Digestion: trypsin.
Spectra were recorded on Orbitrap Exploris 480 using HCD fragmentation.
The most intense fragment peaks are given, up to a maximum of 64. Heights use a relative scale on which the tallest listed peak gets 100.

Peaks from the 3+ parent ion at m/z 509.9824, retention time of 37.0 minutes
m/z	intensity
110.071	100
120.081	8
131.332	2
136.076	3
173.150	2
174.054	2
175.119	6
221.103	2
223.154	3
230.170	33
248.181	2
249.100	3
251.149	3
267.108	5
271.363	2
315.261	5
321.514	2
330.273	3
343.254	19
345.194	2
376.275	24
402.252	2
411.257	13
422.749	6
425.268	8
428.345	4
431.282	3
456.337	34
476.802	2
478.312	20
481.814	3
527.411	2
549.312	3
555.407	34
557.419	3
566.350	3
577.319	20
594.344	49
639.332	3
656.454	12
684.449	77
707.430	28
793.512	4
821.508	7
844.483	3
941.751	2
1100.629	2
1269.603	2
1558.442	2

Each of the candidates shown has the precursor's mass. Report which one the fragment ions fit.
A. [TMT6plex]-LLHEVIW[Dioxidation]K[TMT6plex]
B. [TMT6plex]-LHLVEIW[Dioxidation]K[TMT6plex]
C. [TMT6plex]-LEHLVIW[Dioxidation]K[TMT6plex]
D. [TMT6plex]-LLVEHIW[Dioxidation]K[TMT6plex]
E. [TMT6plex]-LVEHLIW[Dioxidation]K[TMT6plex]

Answer: D
The b and y ion matches total 7 for A, 6 for B, 6 for C, 11 for D and 6 for E.

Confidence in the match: strong, 90%
Marked peaks:
immonium H: 110.071
int. HI-CO: 223.154
cleaved tag: 230.170
int. EH-H2O: 249.100
int. HI: 251.149
int. EH: 267.108
a1: 315.261
b1: 343.254
y1: 376.275
b5-H2O 2+: 402.252
b5 2+: 411.257
y4 2+: 422.749
a2: 428.345
b2: 456.337
a3: 527.411
b3: 555.407
y2-NH3: 577.319
y2: 594.344
a4: 656.454
b4: 684.449
y3: 707.430
a5: 793.512
b5: 821.508
y4: 844.483